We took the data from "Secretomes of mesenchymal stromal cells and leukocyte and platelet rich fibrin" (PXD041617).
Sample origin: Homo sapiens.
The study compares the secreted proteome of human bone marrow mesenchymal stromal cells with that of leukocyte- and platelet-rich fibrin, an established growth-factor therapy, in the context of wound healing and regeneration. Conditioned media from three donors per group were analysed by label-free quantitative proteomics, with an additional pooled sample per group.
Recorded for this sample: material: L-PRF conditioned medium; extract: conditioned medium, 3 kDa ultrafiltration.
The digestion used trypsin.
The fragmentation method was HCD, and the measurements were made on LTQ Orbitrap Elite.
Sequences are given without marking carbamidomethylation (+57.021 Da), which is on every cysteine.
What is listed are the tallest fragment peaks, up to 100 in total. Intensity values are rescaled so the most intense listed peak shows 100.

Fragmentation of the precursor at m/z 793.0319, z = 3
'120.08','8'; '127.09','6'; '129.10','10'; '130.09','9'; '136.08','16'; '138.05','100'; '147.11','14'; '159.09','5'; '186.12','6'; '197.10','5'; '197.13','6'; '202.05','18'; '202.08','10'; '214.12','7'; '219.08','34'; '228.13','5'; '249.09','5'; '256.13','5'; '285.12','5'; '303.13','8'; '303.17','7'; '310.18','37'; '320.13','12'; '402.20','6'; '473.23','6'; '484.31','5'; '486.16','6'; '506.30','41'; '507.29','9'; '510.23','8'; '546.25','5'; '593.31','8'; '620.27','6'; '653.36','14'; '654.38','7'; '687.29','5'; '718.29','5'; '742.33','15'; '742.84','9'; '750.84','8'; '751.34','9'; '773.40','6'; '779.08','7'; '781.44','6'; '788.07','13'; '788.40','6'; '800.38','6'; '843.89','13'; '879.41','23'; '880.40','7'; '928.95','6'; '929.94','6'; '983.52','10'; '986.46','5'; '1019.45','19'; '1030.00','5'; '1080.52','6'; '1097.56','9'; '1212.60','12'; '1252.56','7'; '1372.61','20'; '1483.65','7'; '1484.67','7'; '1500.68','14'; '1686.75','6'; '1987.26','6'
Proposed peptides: {"AM(ox)TSNVASVQCDNSDKFPVYK": "99%"}
Mods: oxidation on M2; Formula: C100H157N27O36S2; Calculated monoisotopic mass: 2376.0726 Da; Precursor error: +0.5 ppm; Bond coverage: 15 of 20; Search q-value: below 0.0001; From protein: Platelet glycoprotein Ib alpha chain (GP1BA, P07359); Neutral mass: 2376.074 Da
Peak annotations: 147.11 [y1+], 310.18 [y2+], 506.30 [y4+], 653.36 [y5+], 983.52 [y8+], 1097.56 [y9+], 1212.60 [y10+], 1372.61 [y11+], 1500.68 [y12+], 750.84 [y12++], 800.38 [y13++], 1686.75 [y14+], 843.89 [y14++], 879.41 [y15++], 928.95 [y16++], 219.08 [b2+], 320.13 [b3+], 620.27 [b6+], 129.10 [y1-H2O+], 130.09 [y1-NH3+], 1080.52 [y9-NH3+], 1483.65 [y12-NH3+], 742.33 [y12-NH3++], 256.13 [b3-CH4SO+], 186.12 [int. NV-CO], 197.13 [int. PV], 202.08 [int. SN], 214.12 [int. NV], 228.13 [int. VQ], 249.09 [int. M(ox)T], 402.20 [int. TSNV], 120.08 [imm(F)], 136.08 [imm(Y)], 751.34 [y12++ M+1]